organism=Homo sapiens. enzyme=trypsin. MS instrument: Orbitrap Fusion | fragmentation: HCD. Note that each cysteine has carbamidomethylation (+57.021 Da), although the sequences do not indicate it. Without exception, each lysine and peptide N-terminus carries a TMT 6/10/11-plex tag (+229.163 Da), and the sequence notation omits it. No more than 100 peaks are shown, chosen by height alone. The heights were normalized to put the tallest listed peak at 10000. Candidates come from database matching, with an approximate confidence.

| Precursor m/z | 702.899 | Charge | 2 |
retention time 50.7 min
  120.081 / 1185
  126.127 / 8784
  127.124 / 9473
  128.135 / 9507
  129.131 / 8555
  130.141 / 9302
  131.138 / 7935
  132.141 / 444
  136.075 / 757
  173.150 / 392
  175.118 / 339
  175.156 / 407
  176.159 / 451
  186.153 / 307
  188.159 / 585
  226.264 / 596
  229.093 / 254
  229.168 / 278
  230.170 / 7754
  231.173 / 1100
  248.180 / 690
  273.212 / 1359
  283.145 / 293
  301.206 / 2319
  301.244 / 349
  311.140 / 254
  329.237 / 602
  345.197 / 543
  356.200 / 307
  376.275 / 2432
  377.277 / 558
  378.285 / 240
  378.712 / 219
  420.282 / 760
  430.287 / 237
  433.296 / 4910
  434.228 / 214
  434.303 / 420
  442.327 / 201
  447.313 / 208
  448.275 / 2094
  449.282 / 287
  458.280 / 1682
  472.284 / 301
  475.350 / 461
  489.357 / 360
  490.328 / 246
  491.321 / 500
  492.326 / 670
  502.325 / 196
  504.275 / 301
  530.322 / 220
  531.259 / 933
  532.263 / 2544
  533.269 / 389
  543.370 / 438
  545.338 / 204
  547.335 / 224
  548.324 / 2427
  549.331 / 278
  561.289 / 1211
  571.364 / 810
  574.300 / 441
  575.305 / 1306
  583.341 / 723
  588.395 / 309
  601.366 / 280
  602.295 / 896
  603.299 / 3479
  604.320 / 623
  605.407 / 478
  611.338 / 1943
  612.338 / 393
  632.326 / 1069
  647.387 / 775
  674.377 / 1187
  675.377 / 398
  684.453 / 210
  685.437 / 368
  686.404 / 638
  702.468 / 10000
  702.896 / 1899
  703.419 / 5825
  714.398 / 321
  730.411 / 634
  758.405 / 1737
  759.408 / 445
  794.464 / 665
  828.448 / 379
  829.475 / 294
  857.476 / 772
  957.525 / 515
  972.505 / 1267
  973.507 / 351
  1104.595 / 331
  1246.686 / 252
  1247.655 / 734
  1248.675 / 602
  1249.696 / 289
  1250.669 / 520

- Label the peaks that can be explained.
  {"376.28": "y1 +K", "433.30": "y2 +G", "548.32": "y3 +N(deam)", "647.39": "y4 +V", "794.46": "y5 +F", "957.53": "y6 +Y", "1104.60": "y7 +F", "301.21": "b1 +A", "448.28": "b2 +F", "611.34": "b3 +Y", "758.41": "b4 +F", "857.48": "b5 +V", "972.51": "b6 +N(deam)", "273.21": "a1", "420.28": "a2", "583.34": "a3", "730.41": "a4", "829.48": "a5", "702.90": "p++", "120.08": "imm F", "136.08": "imm Y", "230.17": "intact tag", "126.13": "reporter", "127.12": "reporter", "128.14": "reporter", "129.13": "reporter", "130.14": "reporter", "131.14": "reporter", "132.14": "reporter isotope", "231.17": "intact tag isotope", "377.28": "y1 isotope", "434.30": "y2 isotope", "449.28": "b2 isotope", "549.33": "y3 isotope", "612.34": "b3 isotope", "759.41": "b4 isotope", "973.51": "b6 isotope"}

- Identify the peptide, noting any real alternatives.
  AFYFVN(deam)GK
Certainty: 0.99

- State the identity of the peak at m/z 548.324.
  The signal at m/z 548.324 is annotated y3: the last 3 residues (NGK), charge 1+.

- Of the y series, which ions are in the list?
  y1, y2, y3, y4, y5, y6 and y7.